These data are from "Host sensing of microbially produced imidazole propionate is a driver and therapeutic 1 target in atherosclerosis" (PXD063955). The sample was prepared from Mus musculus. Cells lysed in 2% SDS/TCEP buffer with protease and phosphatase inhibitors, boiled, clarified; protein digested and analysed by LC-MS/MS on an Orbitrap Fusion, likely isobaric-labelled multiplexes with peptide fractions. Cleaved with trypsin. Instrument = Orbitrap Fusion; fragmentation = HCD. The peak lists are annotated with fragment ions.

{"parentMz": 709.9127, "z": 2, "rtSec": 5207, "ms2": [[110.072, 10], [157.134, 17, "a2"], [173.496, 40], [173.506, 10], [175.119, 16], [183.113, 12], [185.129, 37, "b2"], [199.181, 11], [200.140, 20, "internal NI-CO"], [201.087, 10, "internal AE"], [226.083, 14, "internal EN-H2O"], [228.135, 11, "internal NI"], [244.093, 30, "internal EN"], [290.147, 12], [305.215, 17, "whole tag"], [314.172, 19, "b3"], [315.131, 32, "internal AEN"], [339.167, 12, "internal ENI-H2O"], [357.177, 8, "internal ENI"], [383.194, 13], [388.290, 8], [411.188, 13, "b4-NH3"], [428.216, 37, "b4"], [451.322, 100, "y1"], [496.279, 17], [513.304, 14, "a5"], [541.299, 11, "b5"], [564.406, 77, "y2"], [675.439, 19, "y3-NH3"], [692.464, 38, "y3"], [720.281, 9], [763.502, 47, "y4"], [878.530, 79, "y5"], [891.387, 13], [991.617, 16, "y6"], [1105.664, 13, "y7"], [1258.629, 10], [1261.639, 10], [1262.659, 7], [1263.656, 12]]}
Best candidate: LAENIDAQLK(tmtpro)
ID confidence: 0.99
Other candidates: none
Modified residues: a TMTpro tag on K10
Formula: C56[13C]7H108N14[15N]2O20
Calculated mass: 1417.8101 Da
Mass error: +0.5 ppm
Intensity explained: 77%
Cleavages seen: 8 of 9
Protein match: Nuclear pore glycoprotein p62 (Nup62, Q63850)
Position in protein: 440-449
Taxon: Mus musculus
Stretches of unproven order: L1-A2